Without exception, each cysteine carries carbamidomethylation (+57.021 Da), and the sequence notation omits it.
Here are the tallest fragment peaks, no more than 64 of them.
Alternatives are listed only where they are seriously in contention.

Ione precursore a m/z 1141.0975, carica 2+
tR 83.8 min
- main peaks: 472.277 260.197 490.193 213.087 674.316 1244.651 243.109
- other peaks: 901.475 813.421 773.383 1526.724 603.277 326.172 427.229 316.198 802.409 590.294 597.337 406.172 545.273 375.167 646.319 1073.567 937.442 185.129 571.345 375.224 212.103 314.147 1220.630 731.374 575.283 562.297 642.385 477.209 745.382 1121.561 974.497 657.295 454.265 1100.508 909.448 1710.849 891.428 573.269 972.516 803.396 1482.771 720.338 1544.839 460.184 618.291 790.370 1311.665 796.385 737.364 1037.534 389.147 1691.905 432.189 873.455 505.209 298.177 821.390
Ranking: {"LANQYFTAKPNYDIAVPDIK": "99%"}
Calculated mass: 2280.1790 Da
Bonds covered: 12 of 19
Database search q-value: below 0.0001
Order taken from the database: L1-A2, N3-Q4, T7-A8, P10-D13, I19-K20
Interpreted peaks: b2 = 185.129 | internal PN = 212.103 | internal PD = 213.087 | internal NQ = 243.109 | y2 = 260.197 | internal ANQ = 314.147 | internal PDI = 326.172 | internal PNY = 375.167 | y3 = 375.224 | internal NQY = 406.172 | b4 = 427.229 | y4-H2O = 454.265 | y4 = 472.277 | internal ANQY = 477.209 | internal PNYD = 490.193 | a5 = 562.297 | y5 = 571.345 | b5-NH3 = 573.269 | b5 = 590.294 | internal PNYDI = 603.277 | y6 = 642.385 | internal PNYDIA = 674.316 | b6-NH3 = 720.338 | b6 = 737.364 | b7-NH3 = 821.390 | b8-H2O = 891.428 | b8 = 909.448 | b9 = 1037.534 | y11 = 1244.651 | b13 = 1526.724 | y14 = 1544.839 | y15 = 1691.905 | b15 = 1710.849

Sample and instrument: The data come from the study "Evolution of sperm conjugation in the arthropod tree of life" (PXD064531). Experimental condition: organism: Cuerna striata; material: spermatostyles (pooled from several males); extract: SDS-PAGE gel slice, in-gel tryptic digest; fraction: gel slice 4. Digest: trypsin. Run on Orbitrap Fusion Lumos.